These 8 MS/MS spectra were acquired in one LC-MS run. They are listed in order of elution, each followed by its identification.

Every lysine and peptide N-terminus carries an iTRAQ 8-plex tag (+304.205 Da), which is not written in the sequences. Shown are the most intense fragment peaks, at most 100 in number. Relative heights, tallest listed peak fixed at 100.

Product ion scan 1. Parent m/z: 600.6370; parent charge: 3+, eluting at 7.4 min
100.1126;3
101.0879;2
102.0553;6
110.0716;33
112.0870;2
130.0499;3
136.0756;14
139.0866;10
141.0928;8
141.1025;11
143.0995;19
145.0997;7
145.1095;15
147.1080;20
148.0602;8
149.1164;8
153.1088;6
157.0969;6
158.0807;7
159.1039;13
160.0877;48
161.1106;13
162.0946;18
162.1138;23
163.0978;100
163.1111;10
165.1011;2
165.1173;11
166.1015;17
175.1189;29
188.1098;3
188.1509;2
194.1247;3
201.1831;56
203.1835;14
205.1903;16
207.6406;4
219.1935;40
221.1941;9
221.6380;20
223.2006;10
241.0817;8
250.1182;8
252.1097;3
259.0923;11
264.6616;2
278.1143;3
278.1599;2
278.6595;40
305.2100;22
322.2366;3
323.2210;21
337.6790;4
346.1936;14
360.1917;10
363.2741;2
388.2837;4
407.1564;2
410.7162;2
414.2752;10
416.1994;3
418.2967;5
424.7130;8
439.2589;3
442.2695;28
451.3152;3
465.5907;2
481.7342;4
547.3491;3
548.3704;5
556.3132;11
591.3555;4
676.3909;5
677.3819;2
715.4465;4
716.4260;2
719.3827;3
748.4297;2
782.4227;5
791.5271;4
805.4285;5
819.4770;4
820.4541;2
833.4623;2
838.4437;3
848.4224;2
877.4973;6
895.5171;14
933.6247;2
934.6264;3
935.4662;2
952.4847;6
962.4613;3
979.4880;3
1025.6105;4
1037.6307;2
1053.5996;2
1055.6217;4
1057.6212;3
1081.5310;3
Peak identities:
  148.0602 y1 +E
  838.4437 y4 +KEE
  952.4847 y5 +N
  1081.5310 y6 +E
  442.2695 b1 +H
  221.6380 b1++
  556.3132 b2 +N
  278.6595 b2++
  719.3827 b3 +Y
  360.1917 b3++
  848.4224 b4 +E
  424.7130 b4++
  962.4613 b5 +N
  481.7342 b5++
  130.0499 y1-H2O
  259.0923 y2-H2O
  410.7162 y4-H2O++
  935.4662 y5-NH3
  416.1994 b4-NH3++
  414.2752 a1
  407.1564 internal-NYE
  676.3909 internal-ENK
  805.4285 internal-ENKE
  102.0553 E immonium
  110.0716 H immonium
  136.0756 Y immonium
  305.2100 tag ion
Matches: {"HNYENKEEE": "99%"}
Modifications: only the fixed ones | Intensity explained: 27% | Cleavages seen: 6 of 8 | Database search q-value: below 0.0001 | Protein match: Complex III subunit 9 (A0A3Q1FY40) | Protein's organism: Acanthochromis polyacanthus | Order taken from the database: K6-E8

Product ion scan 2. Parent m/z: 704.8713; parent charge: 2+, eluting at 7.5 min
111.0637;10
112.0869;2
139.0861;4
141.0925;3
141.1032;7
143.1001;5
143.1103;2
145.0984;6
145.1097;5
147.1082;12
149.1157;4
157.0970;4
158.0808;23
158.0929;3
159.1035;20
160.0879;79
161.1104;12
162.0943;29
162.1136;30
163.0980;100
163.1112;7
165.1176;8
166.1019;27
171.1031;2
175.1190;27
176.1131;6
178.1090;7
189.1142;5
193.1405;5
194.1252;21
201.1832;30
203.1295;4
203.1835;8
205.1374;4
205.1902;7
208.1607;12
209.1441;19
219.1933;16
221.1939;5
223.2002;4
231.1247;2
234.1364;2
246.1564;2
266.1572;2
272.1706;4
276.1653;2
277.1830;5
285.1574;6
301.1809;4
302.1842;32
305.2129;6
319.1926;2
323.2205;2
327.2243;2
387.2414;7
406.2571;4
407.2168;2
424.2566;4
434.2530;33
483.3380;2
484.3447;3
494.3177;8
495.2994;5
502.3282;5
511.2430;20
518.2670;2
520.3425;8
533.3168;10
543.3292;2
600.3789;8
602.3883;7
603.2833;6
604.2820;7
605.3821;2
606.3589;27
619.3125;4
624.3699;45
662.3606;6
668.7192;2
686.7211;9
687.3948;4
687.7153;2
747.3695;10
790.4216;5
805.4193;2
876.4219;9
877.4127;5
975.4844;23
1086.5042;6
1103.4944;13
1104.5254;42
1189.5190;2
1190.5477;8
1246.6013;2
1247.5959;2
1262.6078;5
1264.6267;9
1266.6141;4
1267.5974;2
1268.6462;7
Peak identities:
  175.1190 y1 +R
  276.1653 y2 +T
  518.2670 y4 +NQ
  619.3125 y5 +T
  747.3695 y6 +Q
  876.4219 y7 +E
  975.4844 y8 +V
  434.2530 b1 +E
  533.3168 b2 +V
  662.3606 b3 +E
  790.4216 b4 +Q
  158.0929 y1-NH3
  406.2571 a1
  112.0869 R-NH3 immonium
  305.2129 tag ion
Matches: {"EVEQTNQTR": "90%"}
Modifications: only the fixed ones | Intensity explained: 14% | Cleavages seen: 7 of 8 | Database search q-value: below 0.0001 | Protein match: Intersectin-1 (A0A3Q1HZS5) | Protein's organism: Acanthochromis polyacanthus | Order taken from the database: N6-Q7

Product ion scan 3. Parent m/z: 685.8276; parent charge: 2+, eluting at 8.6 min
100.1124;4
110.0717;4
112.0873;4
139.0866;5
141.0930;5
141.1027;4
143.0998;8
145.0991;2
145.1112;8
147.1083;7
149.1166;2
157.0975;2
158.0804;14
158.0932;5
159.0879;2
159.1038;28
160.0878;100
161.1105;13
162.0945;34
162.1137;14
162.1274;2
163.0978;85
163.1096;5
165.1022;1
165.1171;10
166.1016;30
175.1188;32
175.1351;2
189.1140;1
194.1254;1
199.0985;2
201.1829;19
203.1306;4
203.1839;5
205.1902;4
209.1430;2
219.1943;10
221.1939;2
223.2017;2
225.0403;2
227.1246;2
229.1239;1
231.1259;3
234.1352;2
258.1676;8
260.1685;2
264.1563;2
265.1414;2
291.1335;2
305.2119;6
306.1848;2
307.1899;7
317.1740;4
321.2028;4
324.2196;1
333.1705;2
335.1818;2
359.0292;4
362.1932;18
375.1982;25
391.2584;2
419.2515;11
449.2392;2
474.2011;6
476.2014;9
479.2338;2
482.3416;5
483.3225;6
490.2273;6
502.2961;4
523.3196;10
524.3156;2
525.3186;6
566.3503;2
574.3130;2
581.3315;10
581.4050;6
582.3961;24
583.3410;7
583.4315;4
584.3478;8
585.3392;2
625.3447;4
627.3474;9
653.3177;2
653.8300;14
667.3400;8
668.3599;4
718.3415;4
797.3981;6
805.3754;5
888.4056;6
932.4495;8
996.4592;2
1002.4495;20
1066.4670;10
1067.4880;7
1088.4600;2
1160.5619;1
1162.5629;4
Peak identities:
  175.1188 y1 +R
  375.1982 y3 +AE
  490.2273 y4 +D
  718.3415 y6 +VE
  805.3754 y7 +S
  419.2515 b1 +N
  653.3177 b3 +M(+15.99)S
  996.4592 b6 +VED
  1067.4880 b7 +A
  158.0932 y1-NH3
  888.4056 y8-CH4SO
  391.2584 a1
  653.8300 parent-CH4SO++
  112.0873 R-NH3 immonium
  305.2119 tag ion
Matches: {"NM(+15.99)SVEDAER": "90%"}
Modifications: oxidation on M2 | Intensity explained: 16% | Cleavages seen: 7 of 8 | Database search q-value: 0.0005 | Order taken from the database: V4-E5

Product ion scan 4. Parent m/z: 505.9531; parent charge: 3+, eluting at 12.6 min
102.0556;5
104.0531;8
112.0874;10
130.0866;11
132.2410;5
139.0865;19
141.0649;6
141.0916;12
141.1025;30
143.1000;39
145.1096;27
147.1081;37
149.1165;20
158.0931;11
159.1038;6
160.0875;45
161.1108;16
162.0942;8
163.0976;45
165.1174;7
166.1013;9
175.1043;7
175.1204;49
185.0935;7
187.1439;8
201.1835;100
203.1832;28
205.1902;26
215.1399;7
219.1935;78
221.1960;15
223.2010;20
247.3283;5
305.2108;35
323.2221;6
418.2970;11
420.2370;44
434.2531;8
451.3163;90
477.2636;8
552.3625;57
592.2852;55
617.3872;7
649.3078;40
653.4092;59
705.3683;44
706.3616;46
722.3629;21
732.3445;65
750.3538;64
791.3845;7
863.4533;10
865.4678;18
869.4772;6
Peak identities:
  451.3163 y1 +K
  552.3625 y2 +T
  653.4092 y3 +T
  420.2370 b1 +D
  477.2636 b2 +G
  592.2852 b3 +D
  649.3078 b4 +G
  750.3538 b5 +T
  732.3445 b5-H2O
  722.3629 a5
  305.2108 tag ion
Matches: {"DGDGTITTK": "99%"}
Modifications: only the fixed ones | Intensity explained: 38% | Cleavages seen: 8 of 8 | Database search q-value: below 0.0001 | Protein match: Calmodulin 1 (A0A3Q1G802) | Protein's organism: Acanthochromis polyacanthus | Order taken from the database: none

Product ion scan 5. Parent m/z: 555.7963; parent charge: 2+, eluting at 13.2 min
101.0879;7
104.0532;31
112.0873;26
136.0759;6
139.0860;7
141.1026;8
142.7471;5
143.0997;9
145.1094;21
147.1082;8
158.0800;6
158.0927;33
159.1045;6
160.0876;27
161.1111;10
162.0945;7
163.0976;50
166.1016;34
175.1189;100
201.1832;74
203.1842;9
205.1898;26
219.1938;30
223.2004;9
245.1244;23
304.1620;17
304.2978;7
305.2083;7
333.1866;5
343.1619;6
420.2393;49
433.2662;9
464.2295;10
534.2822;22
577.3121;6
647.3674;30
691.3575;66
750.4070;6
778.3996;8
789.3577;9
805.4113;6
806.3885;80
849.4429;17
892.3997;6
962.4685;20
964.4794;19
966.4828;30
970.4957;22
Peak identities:
  175.1189 y1 +R
  333.1866 y3 +AS
  464.2295 y4 +M
  577.3121 y5 +L
  691.3575 y6 +N
  420.2393 b1 +D
  534.2822 b2 +N
  647.3674 b3 +L
  778.3996 b4 +M
  849.4429 b5 +A
  158.0927 y1-NH3
  245.1244 y2-NH3
  750.4070 a4
  104.0532 M immonium
  112.0873 R-NH3 immonium
Matches: {"DNLMASR": "99%"}
Modifications: only the fixed ones | Intensity explained: 42% | Cleavages seen: 6 of 6 | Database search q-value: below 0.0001 | Protein match: Spectrin beta chain (A0A3Q1EEU2) | Protein's organism: Acanthochromis polyacanthus | Order taken from the database: none

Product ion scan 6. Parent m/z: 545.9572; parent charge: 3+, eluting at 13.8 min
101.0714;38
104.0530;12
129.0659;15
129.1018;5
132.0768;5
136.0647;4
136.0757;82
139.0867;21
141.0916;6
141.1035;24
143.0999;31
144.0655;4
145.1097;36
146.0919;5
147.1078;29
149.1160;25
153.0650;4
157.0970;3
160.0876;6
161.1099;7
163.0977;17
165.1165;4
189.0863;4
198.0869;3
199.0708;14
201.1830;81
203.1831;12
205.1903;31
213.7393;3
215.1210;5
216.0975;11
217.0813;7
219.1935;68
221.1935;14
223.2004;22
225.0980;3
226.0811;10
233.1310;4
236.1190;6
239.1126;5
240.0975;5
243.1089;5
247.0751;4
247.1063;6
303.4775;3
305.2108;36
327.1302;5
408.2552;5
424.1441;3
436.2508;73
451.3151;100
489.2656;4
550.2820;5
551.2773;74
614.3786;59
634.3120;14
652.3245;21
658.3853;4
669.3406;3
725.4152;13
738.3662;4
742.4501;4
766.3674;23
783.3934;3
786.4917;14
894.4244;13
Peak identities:
  451.3151 y1 +K
  614.3786 y2 +Y
  436.2508 b1 +M
  551.2773 b2 +D
  652.3245 b3 +T
  766.3674 b4 +N
  894.4244 b5 +Q
  725.4152 y3-NH3
  634.3120 b3-H2O
  408.2552 a1
  189.0863 internal-DT-CO
  198.0869 internal-TN-H2O
  199.0708 internal-DT-H2O
  216.0975 internal-TN
  217.0813 internal-DT
  243.1089 internal-NQ
  101.0714 Q immonium
  104.0530 M immonium
  136.0757 Y immonium
  305.2108 tag ion
Matches: {"MDTNQQYK": "99%"}
Modifications: only the fixed ones | Intensity explained: 51% | Cleavages seen: 7 of 7 | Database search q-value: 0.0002 | Protein match: Cytochrome c oxidase subunit NDUFA4 (A0A3Q1FLI6) | Protein's organism: Acanthochromis polyacanthus | Order taken from the database: none

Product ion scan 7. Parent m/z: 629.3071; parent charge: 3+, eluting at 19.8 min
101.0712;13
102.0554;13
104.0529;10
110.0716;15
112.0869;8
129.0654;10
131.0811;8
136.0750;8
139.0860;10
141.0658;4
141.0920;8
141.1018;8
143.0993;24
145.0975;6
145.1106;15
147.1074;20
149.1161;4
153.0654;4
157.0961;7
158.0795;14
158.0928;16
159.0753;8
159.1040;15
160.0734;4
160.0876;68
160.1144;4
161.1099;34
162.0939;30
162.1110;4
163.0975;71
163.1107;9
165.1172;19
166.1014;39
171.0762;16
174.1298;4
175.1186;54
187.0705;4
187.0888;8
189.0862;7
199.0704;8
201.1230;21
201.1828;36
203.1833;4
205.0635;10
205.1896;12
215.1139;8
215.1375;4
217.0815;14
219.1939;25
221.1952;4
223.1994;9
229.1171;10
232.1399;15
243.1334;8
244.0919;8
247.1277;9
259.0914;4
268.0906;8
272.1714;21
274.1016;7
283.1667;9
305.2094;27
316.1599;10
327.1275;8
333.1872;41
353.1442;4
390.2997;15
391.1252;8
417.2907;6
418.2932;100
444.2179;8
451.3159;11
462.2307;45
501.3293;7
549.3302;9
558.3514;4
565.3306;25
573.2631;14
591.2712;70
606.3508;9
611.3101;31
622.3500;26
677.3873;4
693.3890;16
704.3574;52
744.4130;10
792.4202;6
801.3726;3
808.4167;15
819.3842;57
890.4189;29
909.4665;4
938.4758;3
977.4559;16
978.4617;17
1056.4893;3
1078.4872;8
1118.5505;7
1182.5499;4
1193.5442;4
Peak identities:
  175.1186 y1 +R
  232.1399 y2 +G
  333.1872 y3 +T
  462.2307 y4 +E
  591.2712 y5 +E
  704.3574 y6 +L
  819.3842 y7 +D
  890.4189 y8 +A
  977.4559 y9 +S
  1078.4872 y10 +T
  418.2932 b1 +I
  565.3306 b2 +M(+15.99)
  622.3500 b3 +G
  693.3890 b4 +A
  808.4167 b5 +D
  909.4665 b6 +T
  1182.5499 b9 +SAD
  158.0928 y1-NH3
  215.1139 y2-NH3
  316.1599 y3-NH3
  444.2179 y4-H2O
  573.2631 y5-H2O
  801.3726 y7-H2O
  501.3293 b2-CH4SO
  558.3514 b3-CH4SO
  744.4130 b5-CH4SO
  390.2997 a1
  101.0712 internal-GA-CO
  129.0654 internal-GA
  131.0811 internal-SA-CO
  141.0658 internal-SA-H2O
  159.0753 internal-SA
  171.0762 internal-TS-H2O
  187.0705 internal-AD
  189.0862 internal-TS
  199.0704 internal-DT-H2O
  201.1230 internal-DL-CO
  205.0635 internal-M(+15.99)G
  215.1375 internal-LE-CO
  217.0815 internal-DT
  229.1171 internal-DL
  243.1334 internal-LE
  244.0919 internal-GAD
  259.0914 internal-EE
  274.1016 internal-SAD
  391.1252 internal-M(+15.99)GAD
  102.0554 E immonium
  104.0529 M immonium
  112.0869 R-NH3 immonium
  305.2094 tag ion
  978.4617 y9 iso1
Matches: {"IM(+15.99)GADTSADLEETGR": "99%"}
Modifications: oxidation on M2 | Intensity explained: 57% | Cleavages seen: 14 of 14 | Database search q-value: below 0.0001 | Order taken from the database: none

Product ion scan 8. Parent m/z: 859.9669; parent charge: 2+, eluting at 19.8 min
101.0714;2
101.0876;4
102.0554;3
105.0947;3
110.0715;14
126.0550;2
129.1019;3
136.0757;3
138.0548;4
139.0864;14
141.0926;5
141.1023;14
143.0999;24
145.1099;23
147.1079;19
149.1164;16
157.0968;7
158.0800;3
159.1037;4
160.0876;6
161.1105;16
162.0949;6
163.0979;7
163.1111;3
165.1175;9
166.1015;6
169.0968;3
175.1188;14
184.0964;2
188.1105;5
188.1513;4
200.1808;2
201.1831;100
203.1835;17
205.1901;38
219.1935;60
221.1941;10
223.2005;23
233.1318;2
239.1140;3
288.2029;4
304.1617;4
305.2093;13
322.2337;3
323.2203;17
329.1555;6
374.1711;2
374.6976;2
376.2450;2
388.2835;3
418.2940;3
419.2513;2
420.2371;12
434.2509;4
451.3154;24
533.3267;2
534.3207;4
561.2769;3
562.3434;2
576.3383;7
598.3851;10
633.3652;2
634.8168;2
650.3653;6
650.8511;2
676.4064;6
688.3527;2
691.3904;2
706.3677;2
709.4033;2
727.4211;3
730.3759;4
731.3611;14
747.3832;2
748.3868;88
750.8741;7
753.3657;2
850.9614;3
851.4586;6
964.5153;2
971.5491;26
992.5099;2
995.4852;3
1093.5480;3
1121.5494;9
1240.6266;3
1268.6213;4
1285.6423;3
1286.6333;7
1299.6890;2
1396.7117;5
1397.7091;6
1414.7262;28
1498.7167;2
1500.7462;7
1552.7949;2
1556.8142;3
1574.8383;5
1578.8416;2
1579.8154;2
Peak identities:
  451.3154 y1 +K
  598.3851 y2 +F
  727.4211 y3 +E
  971.5491 y5 +PF
  1299.6890 y8 +RGD
  420.2371 b1 +D
  576.3383 b2 +R
  633.3652 b3 +G
  748.3868 b4 +D
  374.6976 b4++
  992.5099 b6 +PF
  1121.5494 b7 +E
  561.2769 b7++
  1268.6213 b8 +F
  634.8168 b8++
  730.3759 b4-H2O
  731.3611 b4-NH3
  964.5153 a6
  1093.5480 a7
  1240.6266 a8
  850.9614 parent-H2O++
  851.4586 parent-NH3++
  329.1555 internal-RGD
  374.1711 internal-PFE
  102.0554 E immonium
  305.2093 tag ion
Matches: {"DRGDPFEFK": "99%"}
Modifications: only the fixed ones | Intensity explained: 28% | Cleavages seen: 7 of 8 | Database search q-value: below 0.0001 | Protein match: peptidylprolyl isomerase (A0A3Q1GCX8) | Protein's organism: Acanthochromis polyacanthus | Order taken from the database: P5-F6

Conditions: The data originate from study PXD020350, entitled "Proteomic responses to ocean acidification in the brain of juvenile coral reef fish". The sample was prepared from Acanthochromis polyacanthus. Whole brain proteins from AllPrep flow-through, acetone precipitated, urea lysis, trypsin digestion, Sep-Pak desalting, iTRAQ 8-plex labelling of pooled samples, SCX fractionation into 15 fractions, nanoLC-MS/MS on Q Exactive HF, positive mode, top-10 HCD, three technical replicates. Sample details: material: whole brain; time: juvenile, 5 weeks old; extract: protein, tryptic peptides, SCX fractionated; mixed channels: control and elevated CO2 (short-term, long-term, inter-generational) for sensitive and tolerant parental phenotypes. Digested with trypsin. Instrument = Q Exactive HF.